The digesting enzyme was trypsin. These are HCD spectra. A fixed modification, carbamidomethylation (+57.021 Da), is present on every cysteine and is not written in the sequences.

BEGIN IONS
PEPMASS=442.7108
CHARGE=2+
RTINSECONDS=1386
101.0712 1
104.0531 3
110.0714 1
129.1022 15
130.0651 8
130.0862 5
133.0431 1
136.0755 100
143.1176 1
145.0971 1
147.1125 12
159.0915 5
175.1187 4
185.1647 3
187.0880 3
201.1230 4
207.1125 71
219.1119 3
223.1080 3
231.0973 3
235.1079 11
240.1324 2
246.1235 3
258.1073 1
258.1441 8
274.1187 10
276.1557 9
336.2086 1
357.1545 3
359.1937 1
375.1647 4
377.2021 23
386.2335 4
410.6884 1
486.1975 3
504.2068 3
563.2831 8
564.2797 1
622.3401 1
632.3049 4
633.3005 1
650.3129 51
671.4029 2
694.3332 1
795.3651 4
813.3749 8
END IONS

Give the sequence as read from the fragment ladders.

Converting the precursor at m/z 442.7108 (2+) to neutral mass gives 883.407 Da.

y ladder (C-terminus first), start = water + proton (19.018):
y1 147.1125: +128.0947 = K
y2 276.1557: +129.0432 = E
y3 377.2021: +101.0464 = T
y4 563.2831: +186.0810 = W
y5 650.3129: +87.0298 = S
y6 813.3749: +163.0620 = Y
From the last y ion to the whole peptide (MH+): 71.04 = A

Peptide match AYSWTEK; calc. mass 883.408 Da.

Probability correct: 99%
Ions assigned:
136.0755,imm Y
207.1125,a(2)
650.3129,y(5)
377.2021,y(3)
129.1022,y(1)-H2O
147.1125,y(1)
235.1079,b(2)
274.1187,internal SW
276.1557,y(2)
563.2831,y(4)
813.3749,y(6)
258.1441,y(2)-H2O
159.0915,imm W
130.0862,y(1)-NH3
632.3049,y(5)-H2O
795.3651,y(6)-H2O
375.1647,internal SWT
246.1235,internal SW-CO
231.0973,internal TE
357.1545,internal SWT-H2O
504.2068,internal SWTE
359.1937,y(3)-H2O